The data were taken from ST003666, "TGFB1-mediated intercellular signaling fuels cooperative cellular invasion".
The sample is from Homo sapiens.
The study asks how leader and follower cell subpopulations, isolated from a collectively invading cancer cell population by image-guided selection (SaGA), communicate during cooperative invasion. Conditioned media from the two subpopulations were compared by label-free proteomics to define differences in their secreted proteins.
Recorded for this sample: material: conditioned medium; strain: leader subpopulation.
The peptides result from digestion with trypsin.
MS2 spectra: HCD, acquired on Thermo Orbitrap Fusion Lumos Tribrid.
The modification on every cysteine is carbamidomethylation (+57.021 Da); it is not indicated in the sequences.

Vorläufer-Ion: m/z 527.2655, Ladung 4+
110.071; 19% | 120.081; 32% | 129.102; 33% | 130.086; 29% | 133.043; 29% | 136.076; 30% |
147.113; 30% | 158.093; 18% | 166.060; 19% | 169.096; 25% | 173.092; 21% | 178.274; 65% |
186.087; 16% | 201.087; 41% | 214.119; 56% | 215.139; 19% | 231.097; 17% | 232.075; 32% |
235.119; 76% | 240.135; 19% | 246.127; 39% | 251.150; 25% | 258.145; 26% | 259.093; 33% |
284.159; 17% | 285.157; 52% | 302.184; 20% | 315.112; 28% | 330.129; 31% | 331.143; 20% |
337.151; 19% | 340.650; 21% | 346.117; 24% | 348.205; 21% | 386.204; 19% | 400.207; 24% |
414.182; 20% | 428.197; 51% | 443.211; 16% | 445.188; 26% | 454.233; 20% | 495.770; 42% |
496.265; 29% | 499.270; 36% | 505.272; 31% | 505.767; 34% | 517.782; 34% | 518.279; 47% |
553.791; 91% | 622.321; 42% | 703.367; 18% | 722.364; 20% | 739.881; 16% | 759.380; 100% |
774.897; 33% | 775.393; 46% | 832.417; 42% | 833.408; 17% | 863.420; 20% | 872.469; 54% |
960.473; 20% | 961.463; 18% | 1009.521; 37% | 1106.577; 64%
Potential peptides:
#1 VNACLAEELPHIHAFEQK | 0.99
Elemental formula: C93H144N26O28S | Calculated mass: 2105.0364 Da | Cleavages seen: 10 of 17 | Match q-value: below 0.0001 | Specificity: one end was not made by the enzyme | Order taken from the database: V1-N2, A6-L9, A14-Q17
Fragment ions: y1 at 147.113 | y5 at 622.321 | y6 at 759.380 | y7 at 872.469 | y8 at 1009.521 | y8²⁺ at 505.272 | y9 at 1106.577 | y9²⁺ at 553.791 | y13²⁺ at 774.897 | b2 at 214.119 | b3 at 285.157 | b4 at 445.188 | y1-H2O at 129.102 | y1-NH3 at 130.086 | y2-NH3 at 258.145 | y3-H2O at 386.204 | y8-H2O²⁺ at 496.265 | internal AEE at 330.129 | internal NAC at 346.117 | internal LPH at 348.205 | internal LAEE at 443.211 | internal PHIHAF at 703.367 | imm(H) at 110.071 | imm(F) at 120.081 | imm(C(cam)) at 133.043 | y13²⁺+i at 775.393